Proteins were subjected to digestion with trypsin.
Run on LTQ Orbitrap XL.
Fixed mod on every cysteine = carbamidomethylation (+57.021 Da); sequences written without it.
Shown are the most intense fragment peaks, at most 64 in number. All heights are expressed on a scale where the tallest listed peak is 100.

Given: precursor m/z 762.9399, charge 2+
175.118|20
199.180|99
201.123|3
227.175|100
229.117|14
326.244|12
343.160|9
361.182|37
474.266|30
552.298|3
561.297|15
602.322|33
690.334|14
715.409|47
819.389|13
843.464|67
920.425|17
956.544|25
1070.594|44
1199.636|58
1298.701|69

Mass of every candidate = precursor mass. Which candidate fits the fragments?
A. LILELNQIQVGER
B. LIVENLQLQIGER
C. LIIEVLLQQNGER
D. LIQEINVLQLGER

The answer is B, LIVENLQLQIGER.

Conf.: almost certain
Explained peaks: {"b2": 227.18, "a2": 199.18, "y11": 1298.70, "y7": 843.46, "y10": 1199.64, "y6": 715.41, "y9": 1070.59, "y3": 361.18, "y5": 602.32, "y4": 474.27, "y8": 956.54, "y1": 175.12, "internal VE": 229.12, "b3": 326.24, "internal VEN": 343.16, "internal VE-CO": 201.12, "b5-NH3": 552.30}